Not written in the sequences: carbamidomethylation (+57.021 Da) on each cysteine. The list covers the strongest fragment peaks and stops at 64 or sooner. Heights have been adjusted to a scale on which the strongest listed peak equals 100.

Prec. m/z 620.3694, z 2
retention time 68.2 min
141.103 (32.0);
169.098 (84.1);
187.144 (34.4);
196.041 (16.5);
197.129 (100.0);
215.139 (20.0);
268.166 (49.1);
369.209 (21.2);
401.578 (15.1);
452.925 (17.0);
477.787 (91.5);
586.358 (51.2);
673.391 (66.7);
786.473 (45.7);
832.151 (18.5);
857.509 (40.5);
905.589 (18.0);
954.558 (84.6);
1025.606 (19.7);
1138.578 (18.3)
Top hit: LTAPAISPALASK
Match confidence: 0.99
Calculated mass: 1238.7234 Da | Precursor error: +0.7 ppm | Bonds covered: 6 of 12 | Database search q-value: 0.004 | Source protein: SXP/RAL-2 family protein Ani s 5-like cation-binding domain-containing protein (BV898_14949, A0A9X6N9N1) | Residues: 23-35 | Observed mass: 1238.724 Da
Identified fragments:
586.358	y6
673.391	y7
786.473	y8
857.509	y9
954.558	y10
477.787	y10^2
1025.606	y11
215.139	b2
197.129	b2-H2O
268.166	b3-H2O
187.144	a2
141.103	internal AP-CO
169.098	internal AP

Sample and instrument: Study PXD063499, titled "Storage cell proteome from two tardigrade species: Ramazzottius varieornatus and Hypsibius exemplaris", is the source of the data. Species in the dataset: Ramazzottius varieornatus and Hypsibius exemplaris. Storage cells from 100 starved adults per replicate isolated in HBSS, filtered (35 µm), processed with iST kit (lysis, trypsin digestion); nanoLC C18 120 min gradient, Orbitrap Exploris 480 with FAIMS (CV -45/-60), DDA HCD. The sample: material: storage cells; treatment: starved 48 h. Enzyme: trypsin. Acquired on Orbitrap Exploris 480 with HCD.